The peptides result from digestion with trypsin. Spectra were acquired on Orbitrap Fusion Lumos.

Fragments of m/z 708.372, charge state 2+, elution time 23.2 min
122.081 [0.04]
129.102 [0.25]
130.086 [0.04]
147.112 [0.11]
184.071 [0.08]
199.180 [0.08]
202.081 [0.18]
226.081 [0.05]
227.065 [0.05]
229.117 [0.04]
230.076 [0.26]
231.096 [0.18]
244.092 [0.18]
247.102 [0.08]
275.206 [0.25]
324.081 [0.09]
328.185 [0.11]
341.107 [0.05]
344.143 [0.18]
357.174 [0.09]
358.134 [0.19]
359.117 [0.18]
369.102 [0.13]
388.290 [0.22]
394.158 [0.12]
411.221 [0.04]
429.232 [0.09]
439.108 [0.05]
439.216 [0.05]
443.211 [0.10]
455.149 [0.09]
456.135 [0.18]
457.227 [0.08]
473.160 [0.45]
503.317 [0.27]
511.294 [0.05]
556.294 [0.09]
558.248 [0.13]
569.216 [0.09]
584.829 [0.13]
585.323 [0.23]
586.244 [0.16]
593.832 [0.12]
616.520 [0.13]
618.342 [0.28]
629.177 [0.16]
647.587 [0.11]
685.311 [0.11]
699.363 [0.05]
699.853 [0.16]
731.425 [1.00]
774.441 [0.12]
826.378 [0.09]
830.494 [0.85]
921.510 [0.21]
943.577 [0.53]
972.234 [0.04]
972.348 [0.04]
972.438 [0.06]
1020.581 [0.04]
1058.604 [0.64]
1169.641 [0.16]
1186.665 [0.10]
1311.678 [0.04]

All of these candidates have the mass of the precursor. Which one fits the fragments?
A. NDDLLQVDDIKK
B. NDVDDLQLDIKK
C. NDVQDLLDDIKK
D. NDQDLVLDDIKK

Answer: D
How many b and y ions match? 8 for A, 7 for B, 10 for C and 16 for D.

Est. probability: 99%
Assigned peaks: y1-H2O = 129.102; y1-NH3 = 130.086; y1 = 147.112; a2 = 202.081; internal DL = 229.117; b2 = 230.076; internal DQ = 244.092; y2 = 275.206; internal DLV = 328.185; b3-NH3 = 341.107; internal LDD = 344.143; internal QDL = 357.174; b3 = 358.134; internal DQD = 359.117; y3 = 388.290; internal VLDD = 443.211; b4-H2O = 455.149; b4-NH3 = 456.135; internal LDDI = 457.227; b4 = 473.160; y4 = 503.317; a5 = 558.248; b5-NH3 = 569.216; y10-H2O^2 = 584.829; y10-NH3^2 = 585.323; b5 = 586.244; y10^2 = 593.832; y5 = 618.342; b6 = 685.311; precursor-H2O^2 = 699.363; precursor-NH3^2 = 699.853; y6 = 731.425; y7 = 830.494; y8 = 943.577; y9 = 1058.604; y10-NH3 = 1169.641; y10 = 1186.665